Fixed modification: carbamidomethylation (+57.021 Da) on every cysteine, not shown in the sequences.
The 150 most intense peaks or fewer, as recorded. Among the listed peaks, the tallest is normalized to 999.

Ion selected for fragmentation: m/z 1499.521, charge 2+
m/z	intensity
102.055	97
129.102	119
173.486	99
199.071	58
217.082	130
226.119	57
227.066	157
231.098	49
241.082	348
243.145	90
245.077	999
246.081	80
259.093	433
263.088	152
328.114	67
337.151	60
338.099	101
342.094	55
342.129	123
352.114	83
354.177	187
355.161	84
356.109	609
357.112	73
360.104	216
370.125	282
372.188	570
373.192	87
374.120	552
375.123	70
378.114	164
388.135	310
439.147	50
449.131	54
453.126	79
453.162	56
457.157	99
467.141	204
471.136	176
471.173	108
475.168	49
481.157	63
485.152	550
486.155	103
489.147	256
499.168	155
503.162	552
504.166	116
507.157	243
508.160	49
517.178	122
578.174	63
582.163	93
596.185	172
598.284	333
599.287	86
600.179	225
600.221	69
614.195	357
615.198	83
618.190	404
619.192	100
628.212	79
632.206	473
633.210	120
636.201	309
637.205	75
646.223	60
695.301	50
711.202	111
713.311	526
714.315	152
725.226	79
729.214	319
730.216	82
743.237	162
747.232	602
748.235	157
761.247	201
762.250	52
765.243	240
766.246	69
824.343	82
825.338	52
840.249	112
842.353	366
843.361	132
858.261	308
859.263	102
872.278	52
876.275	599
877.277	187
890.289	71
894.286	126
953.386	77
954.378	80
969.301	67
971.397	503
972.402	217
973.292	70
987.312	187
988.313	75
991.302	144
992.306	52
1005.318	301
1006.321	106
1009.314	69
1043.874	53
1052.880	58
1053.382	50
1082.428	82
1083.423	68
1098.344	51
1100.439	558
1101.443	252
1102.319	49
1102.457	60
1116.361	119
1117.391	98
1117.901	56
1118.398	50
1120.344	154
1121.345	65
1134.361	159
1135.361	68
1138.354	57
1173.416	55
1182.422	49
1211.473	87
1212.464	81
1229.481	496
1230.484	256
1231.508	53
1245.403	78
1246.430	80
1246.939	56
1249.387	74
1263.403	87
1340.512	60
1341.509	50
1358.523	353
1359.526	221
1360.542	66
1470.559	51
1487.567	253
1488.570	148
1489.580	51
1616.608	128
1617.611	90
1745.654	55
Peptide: KNEPEDEEEEEEEEDEDEEEEDED
Posterior probability: 99%
Close rivals: nothing close
PTMs: none; Intensity explained: 67%; Bond coverage: 20 of 23; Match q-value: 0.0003; Protein: High mobility group protein B2 (HMGB2, P26583); Residues: 184-207; Organism: Homo sapiens; Observed mass: 2997.027 Da; Cleavage: one end was not made by the enzyme
Ions assigned: y2-H2O at 245.077; int. EDE-H2O at 356.109; y6-H2O at 747.232; y7-H2O at 876.275; b3 at 372.188; b9 at 1100.439; int. EDE at 374.120; int. EDEE at 503.162; b6 at 713.311; b8 at 971.397; b10 at 1229.481; int. EE at 259.093; y5-H2O at 618.190; b7 at 842.353; b11 at 1358.523; int. EE-H2O at 241.082; b5 at 598.284; int. EEE at 388.135; y5 at 636.201; int. EEE-H2O at 370.125; y4-H2O at 489.147; b10 iso1 at 1230.484; b12 at 1487.567; b9 iso1 at 1101.443; y4 at 507.157; y6 at 765.243; b11 iso1 at 1359.526; b8 iso1 at 972.402; y3-H2O at 360.104; b3-H2O at 354.177; y7-H2O iso1 at 877.277; y3 at 378.114; y6-H2O iso1 at 748.235; y9-H2O at 1120.344; b6 iso1 at 714.315; y2 at 263.088; b12 iso1 at 1488.570; y8-H2O at 991.302; b7 iso1 at 843.361; b13 at 1616.608; y7 at 894.286; int. PED at 342.129; int. EEEE at 517.178; int. EDEE iso1 at 504.166; int. EPED at 471.173; y5-H2O iso1 at 619.192; b18^2+ at 1117.391; Imm-E at 102.055; b2 at 243.145; b13 iso1 at 1617.611; b3 iso1 at 373.192; b10-H2O at 1211.473; b5 iso1 at 599.287; b3-NH3 at 355.161; b7-H2O at 824.343; b9-H2O at 1082.428; b8-NH3 at 954.378; y2-H2O iso1 at 246.081; b8-H2O at 953.386; y5 iso1 at 637.205; int. EDE-H2O iso1 at 357.112; int. EDE iso1 at 375.123; y6 iso1 at 766.246; y8 at 1009.314; b9-H2O iso1 at 1083.423; y9-H2O iso1 at 1121.345; b11-H2O at 1340.512; b17^2+ at 1052.880; b2-NH3 at 226.119; y9 at 1138.354; b18^2+ iso1 at 1117.901; b14 at 1745.654; b17-H2O^2+ at 1043.874; y8-H2O iso1 at 992.306; b12 iso2 at 1489.580; b11-H2O iso1 at 1341.509; b6-H2O at 695.301; b17^2+ iso1 at 1053.382; b18^2+ iso2 at 1118.398; int. EE-CO at 231.098; y4 iso1 at 508.160

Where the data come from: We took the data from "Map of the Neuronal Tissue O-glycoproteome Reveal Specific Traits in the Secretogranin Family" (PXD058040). The sample material stems from Homo sapiens. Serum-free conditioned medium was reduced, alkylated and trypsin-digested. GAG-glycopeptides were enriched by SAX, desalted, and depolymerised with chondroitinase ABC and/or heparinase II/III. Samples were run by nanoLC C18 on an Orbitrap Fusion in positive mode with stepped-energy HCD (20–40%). Sample conditions: strain: SH-SY5Y; material: conditioned culture medium (secretome); genotype: wild type; medium: serum-free RPMI. Cleavage enzyme: trypsin. Recorded with HCD fragmentation (instrument: Orbitrap Fusion).